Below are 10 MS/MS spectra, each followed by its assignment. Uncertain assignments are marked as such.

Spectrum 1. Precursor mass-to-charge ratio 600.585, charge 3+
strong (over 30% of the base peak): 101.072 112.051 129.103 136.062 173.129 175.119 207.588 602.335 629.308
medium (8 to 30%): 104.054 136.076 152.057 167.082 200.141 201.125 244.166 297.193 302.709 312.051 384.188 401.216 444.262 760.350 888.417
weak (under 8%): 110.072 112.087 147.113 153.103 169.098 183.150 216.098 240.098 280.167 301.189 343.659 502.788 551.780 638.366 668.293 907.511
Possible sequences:
#1 RMNSQS(ph)QQMPMPER - tentative
#2 RMNS(ph)QSQQMPMPER - doubtful
Annotated peaks (best match):
101.072 immonium Q
104.054 immonium M
112.087 immonium R-NH3
175.119 y1
343.659 b6-H3PO4++
384.188 b3-H2O
401.216 y3
629.308 y5
760.350 y6
888.417 y7

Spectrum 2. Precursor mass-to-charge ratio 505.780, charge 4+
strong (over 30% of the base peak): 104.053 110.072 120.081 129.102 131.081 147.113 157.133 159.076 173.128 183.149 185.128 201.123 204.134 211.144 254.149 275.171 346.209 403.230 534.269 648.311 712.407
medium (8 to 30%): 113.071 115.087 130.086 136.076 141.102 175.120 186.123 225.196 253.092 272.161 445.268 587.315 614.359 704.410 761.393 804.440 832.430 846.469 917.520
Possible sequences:
#1 ASLAAAHDKPLIALNMGAAGK - confident
Annotated peaks:
104.053 immonium M
110.072 immonium H
129.102 y1-H2O
130.086 y1-NH3
131.081 a2
147.113 y1
157.133 internal LA-CO
159.076 b2
173.128 internal SL-CO
183.149 internal PL-CO
185.128 internal LA
186.123 y2-H2O
201.123 internal SL
204.134 y2
211.144 internal PL
253.092 internal HD
254.149 b3-H2O
272.161 b3
275.171 y3
346.209 y4
403.230 y5
534.269 y6
648.311 y7
761.393 y8
832.430 y9

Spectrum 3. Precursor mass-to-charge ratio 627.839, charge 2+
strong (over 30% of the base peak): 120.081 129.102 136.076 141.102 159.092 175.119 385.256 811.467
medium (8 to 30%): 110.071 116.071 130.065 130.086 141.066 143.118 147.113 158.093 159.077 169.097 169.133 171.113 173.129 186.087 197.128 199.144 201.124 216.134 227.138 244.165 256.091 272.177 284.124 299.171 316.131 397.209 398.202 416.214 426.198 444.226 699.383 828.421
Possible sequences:
#1 GTDGLPTIDPLR - fairly confident
Annotated peaks:
141.066 b2-H2O
158.093 y1-NH3
159.077 b2
175.119 y1
256.091 b3-H2O
385.256 y3
426.198 b5-H2O
811.467 y7

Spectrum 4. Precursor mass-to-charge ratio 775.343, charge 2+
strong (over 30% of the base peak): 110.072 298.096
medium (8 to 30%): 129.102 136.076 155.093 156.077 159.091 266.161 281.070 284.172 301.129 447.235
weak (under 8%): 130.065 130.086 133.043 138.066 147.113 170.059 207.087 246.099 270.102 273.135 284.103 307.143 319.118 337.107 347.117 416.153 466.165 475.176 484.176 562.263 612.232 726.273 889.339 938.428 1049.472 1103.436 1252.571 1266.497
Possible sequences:
#1 HC(cam)WQNYVDYHK - fairly confident
Annotated peaks:
110.072 immonium H
129.102 y1-H2O
130.086 y1-NH3
133.043 immonium C(cam)
136.076 immonium Y
147.113 y1
159.091 immonium W
266.161 y2-H2O
270.102 a2
273.135 internal YH-CO
284.172 y2
298.096 b2
301.129 internal YH
347.117 internal C(cam)W
416.153 internal DYH
447.235 y3
466.165 b3-H2O
475.176 internal C(cam)WQ
484.176 b3
562.263 y4
612.232 b4
726.273 b5
889.339 b6
938.428 y7
1049.472 y8-NH3
1103.436 b8
1252.571 y9
1266.497 b9

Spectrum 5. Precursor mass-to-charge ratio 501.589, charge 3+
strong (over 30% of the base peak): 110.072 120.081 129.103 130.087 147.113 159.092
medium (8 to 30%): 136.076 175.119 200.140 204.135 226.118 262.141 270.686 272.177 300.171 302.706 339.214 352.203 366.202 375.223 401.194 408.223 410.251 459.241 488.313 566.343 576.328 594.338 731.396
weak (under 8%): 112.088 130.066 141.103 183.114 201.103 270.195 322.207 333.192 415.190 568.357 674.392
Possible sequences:
#1 RLS(ph)APSHWLLDK - fairly confident
#2 RLSAPS(ph)HWLLDK - doubtful
Annotated peaks (best match):
110.072 immonium H
112.088 immonium R-NH3
129.103 y1-H2O
130.087 y1-NH3
147.113 y1
159.092 immonium W
262.141 y2
270.195 b2
272.177 internal WL-CO
300.171 internal WL
339.214 b3-H3PO4
366.202 b7-H3PO4++
375.223 y3
410.251 b4-H3PO4
415.190 b7++
459.241 b8-H3PO4++
488.313 y4
594.338 b6-H3PO4
674.392 y5
731.396 b7-H3PO4

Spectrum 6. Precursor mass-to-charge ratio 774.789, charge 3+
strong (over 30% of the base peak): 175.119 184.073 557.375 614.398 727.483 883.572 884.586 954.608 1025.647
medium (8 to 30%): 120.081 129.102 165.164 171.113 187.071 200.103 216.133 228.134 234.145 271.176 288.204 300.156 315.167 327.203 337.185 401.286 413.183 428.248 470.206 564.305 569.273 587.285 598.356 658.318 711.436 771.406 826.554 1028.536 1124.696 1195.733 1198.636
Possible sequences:
#1 EGLMGVAIISGVAVAAGVIGGVLLR - confident
Annotated peaks:
171.113 internal GL
175.119 y1
187.071 b2
200.103 internal AAG
228.134 internal GVA
271.176 y2-NH3
288.204 y2
300.156 b3
315.167 internal SGVA
327.203 internal GVAV
401.286 y3
413.183 b4-H2O
470.206 b5-H2O
557.375 y5
569.273 b6-H2O
587.285 b6
614.398 y6
658.318 b7
711.436 y16-NH3++
727.483 y7
771.406 b8
826.554 y8
883.572 y9
954.608 y10
1025.647 y11
1028.536 b11
1198.636 b13

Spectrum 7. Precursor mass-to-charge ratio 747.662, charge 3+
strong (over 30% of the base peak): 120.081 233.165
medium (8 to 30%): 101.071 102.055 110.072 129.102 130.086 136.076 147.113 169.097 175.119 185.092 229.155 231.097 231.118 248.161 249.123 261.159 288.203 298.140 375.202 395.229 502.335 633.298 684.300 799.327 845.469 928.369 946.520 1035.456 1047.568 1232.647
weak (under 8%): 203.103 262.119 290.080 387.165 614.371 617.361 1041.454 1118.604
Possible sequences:
#1 EEALAHLC(cam)EFIEDC(cam)EFTK - fairly confident
Annotated peaks:
102.055 a1
110.072 immonium H
120.081 immonium F
129.102 y1-H2O
130.086 y1-NH3
147.113 y1
231.097 a2
233.165 internal FI-CO
248.161 y2
249.123 internal FT
261.159 internal FI
290.080 internal C(cam)E
395.229 y3
633.298 b6-H2O
684.300 y5
799.327 y6
928.369 y7
1035.456 b9-H2O
1041.454 y8

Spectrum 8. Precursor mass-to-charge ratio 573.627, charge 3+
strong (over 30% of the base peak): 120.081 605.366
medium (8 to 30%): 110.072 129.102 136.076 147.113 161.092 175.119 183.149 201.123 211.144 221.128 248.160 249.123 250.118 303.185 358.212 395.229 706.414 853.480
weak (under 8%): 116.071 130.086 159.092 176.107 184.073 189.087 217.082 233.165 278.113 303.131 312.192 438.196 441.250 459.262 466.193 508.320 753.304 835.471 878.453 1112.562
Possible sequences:
#1 TSNYATDIFTPLFTK - confident
Annotated peaks:
116.071 y2-NH3++
120.081 immonium F
129.102 y1-H2O
130.086 y1-NH3
136.076 immonium Y
147.113 y1
161.092 a2
183.149 internal PL-CO
189.087 b2
211.144 internal PL
217.082 internal TD
221.128 internal FT-CO
248.160 y2
249.123 internal FT
250.118 internal NY-CO
278.113 internal NY
303.131 b3
303.185 y5++
312.192 internal TPL
358.212 internal PLF
395.229 y3
438.196 a4
459.262 internal IFTP
466.193 b4
605.366 y5
706.414 y6
753.304 b7
835.471 y7-H2O
853.480 y7

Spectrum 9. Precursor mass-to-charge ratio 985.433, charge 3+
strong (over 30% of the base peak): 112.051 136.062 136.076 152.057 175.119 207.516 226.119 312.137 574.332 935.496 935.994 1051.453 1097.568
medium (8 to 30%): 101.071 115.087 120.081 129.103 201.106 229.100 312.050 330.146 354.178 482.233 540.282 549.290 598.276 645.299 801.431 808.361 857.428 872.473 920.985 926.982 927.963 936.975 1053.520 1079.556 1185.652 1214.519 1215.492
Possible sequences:
#1 YPQQQYQDYPMTESPQAGTS(ph)PSSKR - leaning
#2 YPQQQYQDYPMTESPQAGT(ph)SPSSKR - doubtful
Annotated peaks (best match):
101.071 immonium Q
136.076 immonium Y
175.119 y1
312.137 internal PMT-H2O
330.146 internal PMT
354.178 internal PQQ
482.233 internal PQQQ
549.290 y11-H3PO4++
574.332 y5
598.276 y11++
645.299 b5
801.431 y8-H3PO4
808.361 b6
1051.453 b8
1097.568 y11-H3PO4
1214.519 b9

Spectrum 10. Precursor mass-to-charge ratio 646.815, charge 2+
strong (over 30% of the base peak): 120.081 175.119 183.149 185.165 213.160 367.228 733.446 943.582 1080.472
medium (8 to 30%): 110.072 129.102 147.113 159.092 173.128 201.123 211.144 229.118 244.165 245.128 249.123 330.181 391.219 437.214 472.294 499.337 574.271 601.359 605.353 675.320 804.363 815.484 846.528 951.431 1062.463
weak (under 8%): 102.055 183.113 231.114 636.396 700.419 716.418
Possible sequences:
#1 IVEFETHFDR - confident
Annotated peaks:
102.055 immonium E
110.072 immonium H
120.081 immonium F
175.119 y1
185.165 a2
201.123 internal VE-CO
213.160 b2
229.118 internal VE
437.214 y3
574.271 y4
675.320 y5
804.363 y6
951.431 y7
1062.463 y8-H2O
1080.472 y8

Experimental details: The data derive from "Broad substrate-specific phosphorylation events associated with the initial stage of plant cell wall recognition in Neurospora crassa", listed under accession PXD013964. Sample species: Neurospora crassa. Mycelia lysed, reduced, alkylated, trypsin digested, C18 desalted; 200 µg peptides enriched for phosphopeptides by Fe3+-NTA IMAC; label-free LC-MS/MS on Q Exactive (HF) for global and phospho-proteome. Cleaved with trypsin.